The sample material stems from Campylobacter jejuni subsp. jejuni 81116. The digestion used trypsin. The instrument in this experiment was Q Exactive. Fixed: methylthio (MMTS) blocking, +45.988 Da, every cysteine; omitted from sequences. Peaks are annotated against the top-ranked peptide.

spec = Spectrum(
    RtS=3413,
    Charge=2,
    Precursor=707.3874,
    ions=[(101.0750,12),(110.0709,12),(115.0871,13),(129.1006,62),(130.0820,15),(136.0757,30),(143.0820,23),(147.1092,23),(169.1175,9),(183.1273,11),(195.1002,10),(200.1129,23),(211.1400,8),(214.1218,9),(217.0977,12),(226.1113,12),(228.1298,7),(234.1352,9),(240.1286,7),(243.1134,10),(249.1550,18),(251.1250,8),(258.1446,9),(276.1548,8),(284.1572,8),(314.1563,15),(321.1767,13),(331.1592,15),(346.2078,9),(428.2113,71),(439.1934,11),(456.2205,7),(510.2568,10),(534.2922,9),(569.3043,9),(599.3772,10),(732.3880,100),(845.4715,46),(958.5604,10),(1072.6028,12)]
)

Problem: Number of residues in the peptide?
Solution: Peptide length = 15 residues.

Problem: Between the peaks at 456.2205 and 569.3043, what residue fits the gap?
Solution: The separation is 113.0838, consistent with leucine or isoleucine (L/I) at residue mass 113.0841.

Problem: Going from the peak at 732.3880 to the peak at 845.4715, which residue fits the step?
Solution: The spacing of 113.0835 matches leucine or isoleucine (L/I), whose residue mass is 113.0841.

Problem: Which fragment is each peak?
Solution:
346.2078	y4
534.2922	y6 +ST
732.3880	y8 +PT
845.4715	y9 +I
958.5604	y10 +I
1072.6028	y11 +N
143.0820	b2 +AA
214.1218	b3 +A
456.2205	b5 +QN
569.3043	b6 +I
439.1934	b5-17
115.0871	a2

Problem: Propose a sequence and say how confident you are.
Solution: AAAQNIIPTSTGAAK 0.99

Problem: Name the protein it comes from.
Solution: Glyceraldehyde-3-phosphate dehydrogenase (gap, A0A5Y9E115), residues 198 to 212; it is shared, with other genes numbering 4.